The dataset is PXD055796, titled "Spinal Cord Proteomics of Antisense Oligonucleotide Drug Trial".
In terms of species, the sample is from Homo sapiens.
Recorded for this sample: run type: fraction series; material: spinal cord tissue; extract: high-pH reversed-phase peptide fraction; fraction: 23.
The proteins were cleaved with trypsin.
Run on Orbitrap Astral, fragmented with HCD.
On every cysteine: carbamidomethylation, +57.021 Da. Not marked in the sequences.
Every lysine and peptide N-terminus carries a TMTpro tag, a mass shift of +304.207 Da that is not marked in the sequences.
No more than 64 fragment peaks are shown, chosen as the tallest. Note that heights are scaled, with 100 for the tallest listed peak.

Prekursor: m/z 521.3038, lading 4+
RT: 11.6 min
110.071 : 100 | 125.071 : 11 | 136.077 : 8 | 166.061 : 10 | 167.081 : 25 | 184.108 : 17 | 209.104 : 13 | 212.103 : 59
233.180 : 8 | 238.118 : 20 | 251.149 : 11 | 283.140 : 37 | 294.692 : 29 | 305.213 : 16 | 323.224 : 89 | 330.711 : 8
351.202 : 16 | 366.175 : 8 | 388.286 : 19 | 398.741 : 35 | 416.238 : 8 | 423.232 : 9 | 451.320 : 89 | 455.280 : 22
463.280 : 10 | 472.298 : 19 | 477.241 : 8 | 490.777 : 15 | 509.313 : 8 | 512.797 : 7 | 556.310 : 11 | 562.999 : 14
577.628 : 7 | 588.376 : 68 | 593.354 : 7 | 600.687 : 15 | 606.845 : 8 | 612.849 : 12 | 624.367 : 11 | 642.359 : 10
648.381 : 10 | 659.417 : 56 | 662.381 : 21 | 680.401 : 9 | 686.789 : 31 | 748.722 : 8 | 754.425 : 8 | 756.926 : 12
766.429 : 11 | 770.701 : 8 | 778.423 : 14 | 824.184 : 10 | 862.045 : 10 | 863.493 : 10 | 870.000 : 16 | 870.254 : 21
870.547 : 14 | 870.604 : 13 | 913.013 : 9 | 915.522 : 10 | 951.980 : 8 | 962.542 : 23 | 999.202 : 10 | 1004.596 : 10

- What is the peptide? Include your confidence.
  1. PNALSALSDLHAHK (99%)

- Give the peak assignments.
  110.07 -> Imm-H | 294.69 -> y2(2+) | 305.21 -> tag ion | 366.18 -> int. DLH | 398.74 -> y4(2+) | 451.32 -> y1 | 455.28 -> y5(2+) | 512.80 -> y6(2+) | 556.31 -> y7(2+) | 588.38 -> y2 | 612.85 -> y8(2+) | 648.38 -> y9(2+) | 659.42 -> y3

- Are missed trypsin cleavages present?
  There are none.

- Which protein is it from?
  Hemoglobin subunit alpha (HBA1, P69905), residues 78 to 91.

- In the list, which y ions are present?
  y1, y2, y3, y4, y5, y6, y7, y8 and y9.

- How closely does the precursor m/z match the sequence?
  The calculated m/z comes out at 521.3042, for an error of -0.9 ppm.